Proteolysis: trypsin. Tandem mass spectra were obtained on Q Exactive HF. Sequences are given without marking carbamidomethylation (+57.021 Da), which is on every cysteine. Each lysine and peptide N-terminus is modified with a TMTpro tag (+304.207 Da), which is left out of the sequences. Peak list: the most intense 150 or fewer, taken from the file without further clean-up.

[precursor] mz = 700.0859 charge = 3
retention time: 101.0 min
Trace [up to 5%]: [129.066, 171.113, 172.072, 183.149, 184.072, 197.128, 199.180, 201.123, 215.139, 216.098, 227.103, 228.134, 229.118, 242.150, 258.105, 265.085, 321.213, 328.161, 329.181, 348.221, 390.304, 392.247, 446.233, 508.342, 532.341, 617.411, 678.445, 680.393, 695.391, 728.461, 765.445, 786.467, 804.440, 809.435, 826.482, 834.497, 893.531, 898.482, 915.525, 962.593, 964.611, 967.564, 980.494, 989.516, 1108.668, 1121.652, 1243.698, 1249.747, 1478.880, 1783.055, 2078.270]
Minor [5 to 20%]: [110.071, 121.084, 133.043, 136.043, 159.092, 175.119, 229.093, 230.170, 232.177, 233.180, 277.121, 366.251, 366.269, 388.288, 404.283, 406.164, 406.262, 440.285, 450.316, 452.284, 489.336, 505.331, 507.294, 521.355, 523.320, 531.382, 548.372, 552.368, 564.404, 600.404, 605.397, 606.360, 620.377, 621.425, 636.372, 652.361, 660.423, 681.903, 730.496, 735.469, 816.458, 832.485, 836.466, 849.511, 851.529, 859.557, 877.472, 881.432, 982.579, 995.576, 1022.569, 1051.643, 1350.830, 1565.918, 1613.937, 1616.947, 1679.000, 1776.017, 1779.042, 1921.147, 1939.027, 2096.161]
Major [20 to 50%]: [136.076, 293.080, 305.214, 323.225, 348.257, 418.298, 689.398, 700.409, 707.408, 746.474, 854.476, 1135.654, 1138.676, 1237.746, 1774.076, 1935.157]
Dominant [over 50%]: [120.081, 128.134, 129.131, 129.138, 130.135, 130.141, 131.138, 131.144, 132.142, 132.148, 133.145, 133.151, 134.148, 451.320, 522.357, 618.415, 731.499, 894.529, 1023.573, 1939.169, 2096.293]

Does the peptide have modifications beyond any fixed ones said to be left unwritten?
Yes. To be listed: dioxidation on M5.

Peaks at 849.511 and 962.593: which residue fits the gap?
Subtraction gives 113.082, which matches the residue mass of leucine or isoleucine (L/I) (113.084).

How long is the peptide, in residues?
The peptide has 13 residues.

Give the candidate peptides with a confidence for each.
TVLIM[Dioxidation]ELINNVAK
Probability: 90%

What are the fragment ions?
y1 +K at 451.32, y2 +A at 522.36, y3 +V at 621.43, y4 +N at 735.47, y5 +N at 849.51, y6 +I at 962.59, b1 +T at 406.26, b2 +V at 505.33, b3 +L at 618.42, b4 +I at 731.50, b5 +M[Dioxidation] at 894.53, b6 +E at 1023.57, b8 +LI at 1249.75, y5-NH3 at 832.49, b3-H2O at 600.40, a6 at 995.58, int(NNV) at 328.16, int(IM[Dioxidation]E) at 406.16, cleaved tag at 305.21, reporter at 128.13, reporter at 129.13, reporter at 129.14, reporter at 130.14, reporter at 130.14, reporter at 131.14, reporter at 131.14, reporter at 132.14, reporter at 132.15, reporter at 133.15, reporter at 133.15, reporter at 134.15

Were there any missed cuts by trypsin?
The peptide contains none.

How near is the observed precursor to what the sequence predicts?
theoretical_mz=700.0861; error=-0.3 ppm.

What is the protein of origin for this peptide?
ATP synthase F(1) complex catalytic subunit beta, mitochondrial (Atp5f1b, P10719), residues 213 to 225 (other genes whose proteins hold it: 1).

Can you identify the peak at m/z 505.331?
The signal at m/z 505.331 is annotated b2: the first 2 residues (TV), charge 1+.